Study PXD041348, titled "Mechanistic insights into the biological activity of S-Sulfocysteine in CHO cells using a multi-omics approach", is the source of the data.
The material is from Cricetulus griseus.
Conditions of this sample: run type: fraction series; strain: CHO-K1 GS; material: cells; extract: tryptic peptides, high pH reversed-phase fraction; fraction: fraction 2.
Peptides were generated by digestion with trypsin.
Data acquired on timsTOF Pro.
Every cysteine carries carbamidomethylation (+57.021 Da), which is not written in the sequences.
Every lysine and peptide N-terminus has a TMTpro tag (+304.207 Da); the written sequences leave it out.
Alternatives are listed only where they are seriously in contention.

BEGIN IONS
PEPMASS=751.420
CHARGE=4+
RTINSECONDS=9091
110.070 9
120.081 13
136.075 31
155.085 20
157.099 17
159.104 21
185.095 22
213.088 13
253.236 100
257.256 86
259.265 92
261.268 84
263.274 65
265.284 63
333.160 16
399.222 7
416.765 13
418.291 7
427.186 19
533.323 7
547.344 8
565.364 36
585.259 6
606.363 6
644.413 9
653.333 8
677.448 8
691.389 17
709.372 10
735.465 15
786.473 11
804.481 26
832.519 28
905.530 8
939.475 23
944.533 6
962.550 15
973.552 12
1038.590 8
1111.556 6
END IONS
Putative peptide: IEGSITGPSVEVGTPDVDIPGLGGK
Confidence in the match: probable, 90%
Modified residues: only the fixed ones; Chemical formula: C120[13C]14H222N28[15N]4O44; Calculated mass: 3001.6469 Da; Share of listed intensity explained: 20%; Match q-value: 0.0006; Precursor neutral mass: 3001.651 Da
Fragment ions:
565.36: y(3) +GGK
735.47: y(5) +GL
832.52: y(6) +P
416.77: y(6) 2+
418.29: b(1) +I
547.34: b(2) +E
691.39: b(4) +GS
804.48: b(5) +I
905.53: b(6) +T
962.55: b(7) +G
786.47: b(5)-H2O
944.53: b(7)-H2O